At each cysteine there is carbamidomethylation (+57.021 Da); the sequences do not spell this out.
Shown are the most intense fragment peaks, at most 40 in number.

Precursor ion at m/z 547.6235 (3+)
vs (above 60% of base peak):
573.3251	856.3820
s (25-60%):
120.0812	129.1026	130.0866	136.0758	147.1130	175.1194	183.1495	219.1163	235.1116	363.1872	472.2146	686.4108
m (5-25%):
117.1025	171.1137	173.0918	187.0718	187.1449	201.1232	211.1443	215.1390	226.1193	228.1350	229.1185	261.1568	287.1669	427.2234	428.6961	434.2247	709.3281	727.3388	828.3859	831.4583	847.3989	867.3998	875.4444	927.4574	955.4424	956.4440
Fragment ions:
mz,ion
147.11,y1
363.19,y3
573.33,y5
287.17,y5(2+)
686.41,y6
472.21,b4
727.34,b7
856.38,b8
428.70,b8(2+)
955.44,b9
129.10,y1-H2O
130.09,y1-NH3
173.09,y3-H2O(2+)
709.33,b7-H2O
828.39,a8
927.46,a9
183.15,internal LP-CO
187.07,internal GE
187.14,internal IT-CO
201.12,internal EV-CO
211.14,internal LP
215.14,internal IT
229.12,internal EV
956.44,b9 iso1
Candidate: GREEPTGEVLPITDK
Estimated probability: 0.99
Error: +4.2 ppm
Backbone bonds with an ion: 7 of 14
From protein: U5 small nuclear ribonucleoprotein 200 kDa helicase (snrp-200, Q9U2G0)
Position in protein: 32-46
Species: Caenorhabditis elegans
Measured neutral mass: 1639.849 Da
Residues whose order the peaks leave open: G1-E4, P5-G7, P11-I12, T13-D14

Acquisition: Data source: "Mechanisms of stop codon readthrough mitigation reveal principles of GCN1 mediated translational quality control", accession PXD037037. The study's record names Caenorhabditis elegans and Homo sapiens. The enzyme used for digestion was trypsin. Instrument: Q Exactive HF, HCD.